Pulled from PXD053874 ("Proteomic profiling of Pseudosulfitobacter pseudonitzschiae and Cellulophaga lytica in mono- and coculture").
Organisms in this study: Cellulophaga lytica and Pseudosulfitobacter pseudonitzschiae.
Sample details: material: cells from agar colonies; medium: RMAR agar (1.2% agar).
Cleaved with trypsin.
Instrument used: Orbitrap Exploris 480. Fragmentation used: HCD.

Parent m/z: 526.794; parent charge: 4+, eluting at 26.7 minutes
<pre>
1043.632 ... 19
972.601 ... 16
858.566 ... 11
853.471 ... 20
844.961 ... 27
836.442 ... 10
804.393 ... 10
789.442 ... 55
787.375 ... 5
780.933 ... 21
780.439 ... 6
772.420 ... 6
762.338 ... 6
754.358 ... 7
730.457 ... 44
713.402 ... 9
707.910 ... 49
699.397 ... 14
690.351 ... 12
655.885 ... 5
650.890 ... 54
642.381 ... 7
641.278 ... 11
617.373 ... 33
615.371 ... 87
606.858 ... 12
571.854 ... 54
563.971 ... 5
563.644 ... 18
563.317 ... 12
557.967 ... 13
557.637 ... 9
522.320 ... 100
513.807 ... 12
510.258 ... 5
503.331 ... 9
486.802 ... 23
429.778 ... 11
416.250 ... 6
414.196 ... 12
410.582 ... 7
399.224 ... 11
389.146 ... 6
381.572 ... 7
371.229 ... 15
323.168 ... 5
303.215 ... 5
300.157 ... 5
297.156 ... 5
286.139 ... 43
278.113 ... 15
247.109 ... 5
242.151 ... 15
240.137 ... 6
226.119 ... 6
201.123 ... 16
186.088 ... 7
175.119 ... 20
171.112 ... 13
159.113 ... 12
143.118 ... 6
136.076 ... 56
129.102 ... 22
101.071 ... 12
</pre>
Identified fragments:
ion	m/z
y_1	175.12
y_2	303.22
y_4	503.33
y_5	617.37
y_6	730.46
y_7++	429.78
y_8	972.60
y_8++	486.80
y_9	1043.63
y_9++	522.32
y_10++	571.85
y_10+++	381.57
y_11++	615.37
y_11+++	410.58
y_12++	650.89
y_13++	707.91
y_14++	789.44
y_15++	853.47
b_2	171.11
b_3	286.14
b_4	399.22
b_6	690.35
b_7	804.39
y_9-NH3++	513.81
y_11-NH3++	606.86
y_12-NH3++	642.38
y_13-NH3++	699.40
y_14-H2O++	780.44
y_14-NH3++	780.93
y_15-NH3++	844.96
b_5-NH3	510.26
a_2	143.12
a_4	371.23
NA internal	186.09
SL internal	201.12
LQ internal	242.15
YN internal	278.11
GDLQ internal	414.20
imm Q	101.07
imm Y	136.08
Hits:
* IGDLQYNASVANKLNSLKR | 99%
PTMs: none
Calculated monoisotopic mass: 2103.1437 Da
Explained intensity: 82%
Bonds covered: 16 of 18
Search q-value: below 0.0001
Species: Cellulophaga lytica
Observed mass: 2103.147 Da
Order not shown by the fragments: I1-G2, S16-L17